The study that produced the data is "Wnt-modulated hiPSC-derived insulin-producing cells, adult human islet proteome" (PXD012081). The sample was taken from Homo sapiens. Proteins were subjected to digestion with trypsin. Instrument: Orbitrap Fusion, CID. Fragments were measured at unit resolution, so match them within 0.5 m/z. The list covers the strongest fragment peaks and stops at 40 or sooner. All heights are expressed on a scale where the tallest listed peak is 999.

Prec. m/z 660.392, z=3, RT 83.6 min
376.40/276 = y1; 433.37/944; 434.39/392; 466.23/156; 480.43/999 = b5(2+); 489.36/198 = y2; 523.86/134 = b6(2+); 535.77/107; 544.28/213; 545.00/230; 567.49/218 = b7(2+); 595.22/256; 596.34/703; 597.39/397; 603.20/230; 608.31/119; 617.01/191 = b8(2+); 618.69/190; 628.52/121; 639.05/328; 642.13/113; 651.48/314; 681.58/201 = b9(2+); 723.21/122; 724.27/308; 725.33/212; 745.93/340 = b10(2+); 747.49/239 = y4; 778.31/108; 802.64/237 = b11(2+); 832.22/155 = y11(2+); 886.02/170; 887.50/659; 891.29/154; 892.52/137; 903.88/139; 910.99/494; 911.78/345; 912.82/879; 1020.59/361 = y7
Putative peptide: (+229.16)-SGLK(+229.16)DSSVEELK(+229.16)
How sure: near certain, 99%
Chemical formula: C78[13C]12H154N17[15N]3O28 | Bonds covered: 8 of 11 | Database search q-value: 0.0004 | Taxon: Homo sapiens | Stretches of unproven order: G2-D5